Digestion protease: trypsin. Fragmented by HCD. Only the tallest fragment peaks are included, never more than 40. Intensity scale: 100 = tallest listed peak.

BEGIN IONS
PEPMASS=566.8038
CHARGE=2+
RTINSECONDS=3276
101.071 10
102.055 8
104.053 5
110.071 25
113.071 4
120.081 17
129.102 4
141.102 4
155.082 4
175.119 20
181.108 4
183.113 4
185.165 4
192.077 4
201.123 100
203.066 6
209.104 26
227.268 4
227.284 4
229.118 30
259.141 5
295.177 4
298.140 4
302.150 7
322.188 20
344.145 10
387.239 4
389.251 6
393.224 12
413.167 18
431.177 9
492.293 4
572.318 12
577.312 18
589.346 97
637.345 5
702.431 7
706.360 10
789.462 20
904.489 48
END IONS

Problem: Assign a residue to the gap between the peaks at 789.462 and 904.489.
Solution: Taking the difference yields 115.027, in agreement with aspartate (D), residue mass 115.027.

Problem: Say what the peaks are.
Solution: 120.081 is immonium F; 155.082 is int(PG); 175.119 is y1; 201.123 is a2; 203.066 is int(DS); 229.118 is b2; 295.177 is y5²⁺; 302.150 is int(PGF); 344.145 is b3; 413.167 is b4-H2O; 431.177 is b4; 492.293 is y4; 572.318 is y5-NH3; 589.346 is y5; 702.431 is y6; 789.462 is y7; 904.489 is y8

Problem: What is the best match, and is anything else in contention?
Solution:
#1 DIDSIPGFIR (99%)

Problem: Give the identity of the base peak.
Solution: Assignment for m/z 201.123: a2, i.e. the first 2 residues (DI), charge 1+, minus CO.

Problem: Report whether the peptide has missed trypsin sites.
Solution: Missed cleavages: none.

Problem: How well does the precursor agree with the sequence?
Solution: m/z (calc) = 566.8035; error = +0.6 ppm.